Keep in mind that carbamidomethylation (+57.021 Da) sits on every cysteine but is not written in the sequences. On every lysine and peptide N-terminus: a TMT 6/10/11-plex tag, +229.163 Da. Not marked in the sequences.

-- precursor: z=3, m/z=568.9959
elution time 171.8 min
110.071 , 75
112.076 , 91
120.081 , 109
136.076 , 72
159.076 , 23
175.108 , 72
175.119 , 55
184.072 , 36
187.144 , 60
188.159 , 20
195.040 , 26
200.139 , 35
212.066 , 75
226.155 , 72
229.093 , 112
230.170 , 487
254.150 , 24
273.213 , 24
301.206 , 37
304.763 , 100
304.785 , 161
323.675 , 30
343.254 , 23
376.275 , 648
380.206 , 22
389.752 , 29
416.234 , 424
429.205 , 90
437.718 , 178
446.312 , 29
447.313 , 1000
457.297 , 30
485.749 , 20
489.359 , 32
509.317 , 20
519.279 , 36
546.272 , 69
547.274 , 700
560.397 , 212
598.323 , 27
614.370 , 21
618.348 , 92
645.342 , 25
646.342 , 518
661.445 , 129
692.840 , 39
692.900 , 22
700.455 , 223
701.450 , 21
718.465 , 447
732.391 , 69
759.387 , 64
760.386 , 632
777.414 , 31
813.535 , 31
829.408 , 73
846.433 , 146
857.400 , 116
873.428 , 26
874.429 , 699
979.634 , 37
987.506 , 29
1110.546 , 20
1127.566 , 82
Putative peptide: ADMVNNLGTIAK
P(correct): 0.99
Not ruled out: none close
Precursor mass error: +0.8 ppm; Explained intensity: 77%; Bonds covered: 11 of 11; Neutral mass: 1703.966 Da; Order taken from the database: none
Annotation: 376.275 = y1; 447.313 = y2; 560.397 = y3; 661.445 = y4; 718.465 = y5; 301.206 = b1; 416.234 = b2; 547.274 = b3; 646.342 = b4; 760.386 = b5; 874.429 = b6; 987.506 = b7; 700.455 = y5-H2O; 813.535 = y6-H2O; 857.400 = b6-NH3; 1127.566 = b9-H2O; 273.213 = a1; 519.279 = a3; 618.348 = a4; 732.391 = a5; 846.433 = a6; 159.076 = internal GT; 229.093 = internal NN; 230.170 = tag ion

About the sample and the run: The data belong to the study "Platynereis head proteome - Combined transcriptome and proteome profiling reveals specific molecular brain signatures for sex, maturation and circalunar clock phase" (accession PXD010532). Species sampled: Platynereis dumerilii. Conditions of this sample: material: head; time: immature; mixed in run: new moon and free-running full moon, immature heads. The proteins had been digested by trypsin. Run on Q Exactive, fragmented with HCD.